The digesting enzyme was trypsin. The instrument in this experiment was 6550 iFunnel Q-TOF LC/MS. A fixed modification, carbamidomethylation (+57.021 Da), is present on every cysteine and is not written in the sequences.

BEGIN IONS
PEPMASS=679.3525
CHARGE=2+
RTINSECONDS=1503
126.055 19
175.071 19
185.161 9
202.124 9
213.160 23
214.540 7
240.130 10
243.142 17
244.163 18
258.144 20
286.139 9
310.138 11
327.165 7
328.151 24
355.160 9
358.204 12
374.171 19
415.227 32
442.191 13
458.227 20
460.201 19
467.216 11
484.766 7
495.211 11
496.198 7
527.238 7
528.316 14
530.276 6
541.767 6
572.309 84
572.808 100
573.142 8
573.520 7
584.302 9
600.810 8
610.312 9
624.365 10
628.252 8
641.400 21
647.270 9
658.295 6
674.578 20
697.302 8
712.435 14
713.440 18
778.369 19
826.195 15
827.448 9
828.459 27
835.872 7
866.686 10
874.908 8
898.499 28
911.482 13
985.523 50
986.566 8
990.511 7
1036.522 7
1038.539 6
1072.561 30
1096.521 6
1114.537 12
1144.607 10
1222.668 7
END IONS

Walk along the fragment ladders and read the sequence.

The precursor, m/z 679.3525 with charge state 2+, has neutral mass 1356.690 Da.

Start at 19.018 (water plus a proton) and follow the y series from the C-terminus:
y2 244.163: +225.145 = a gap that fits K + P (order open)
y3 358.204: +114.041 = N
y4 415.227: +57.023 = G
y5 528.316: +113.089 = L/I
y6 641.400: +113.084 = L/I
y7 712.435: +71.035 = A
y8 827.448: +115.013 = D
y9 898.499: +71.051 = A
y10 985.523: +87.024 = S
y11 1072.561: +87.038 = S
Subtract the last y ion from the whole peptide (MH+): 285.14 = a gap that fits E + R, or V + W (order open)

Starting from a proton (1.007), the b series reads from the N-terminus:
b 286.139: +285.132 = a gap that fits E + R, or V + W (order open)
b 460.201: +174.062 = possibly S + S
b 1114.537: +654.336 = a gap, left open
From the end of the b ladder to the whole peptide (MH+, less water): 225.15 = a gap that fits K + P (order open)

Partial sequence: <285.132>SSADALLGN<225.145>. Leu and Ile weigh the same, so both are written L.

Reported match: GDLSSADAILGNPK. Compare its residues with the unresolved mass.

- GDL: calculated 285.132, observed 285.132
- PK: calculated 225.148, observed 225.145
Total: 1356.689 Da calculated, 1356.690 Da from the precursor.

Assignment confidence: 99%
Interpreted peaks:
244.163: y2
258.144: a3
286.139: b3
355.160: b4-H2O
358.204: y3
415.227: y4
442.191: b5-H2O
460.201: b5
484.766: y10-NH3++
528.316: y5
624.365: y6-NH3
628.252: b7-H2O
641.400: y6
712.435: y7
827.448: y8
898.499: y9
985.523: y10
1072.561: y11
1096.521: b12-H2O
1114.537: b12